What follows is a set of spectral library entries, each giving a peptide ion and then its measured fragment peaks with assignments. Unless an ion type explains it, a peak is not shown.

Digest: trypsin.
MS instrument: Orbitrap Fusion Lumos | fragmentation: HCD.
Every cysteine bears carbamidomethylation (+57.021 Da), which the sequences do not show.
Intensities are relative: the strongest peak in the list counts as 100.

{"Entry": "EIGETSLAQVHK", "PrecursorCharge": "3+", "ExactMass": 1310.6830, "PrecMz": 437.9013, "ms2": {"129.102": [44, "y(1)-H2O"],"147.113": [48, "y(1)"],"215.139": [88, "a(2)"],"225.123": [23, "b(2)-H2O"],"266.160": [23, "y(2)-H2O"],"284.171": [44, "y(2)"],"391.729": [28, "y(7)++"],"442.253": [48, "y(8)++"],"582.335": [100, "y(5)"],"695.419": [41, "y(6)"],"782.448": [35, "y(7)"],"883.497": [33, "y(8)"]}}
Probability correct: 0.99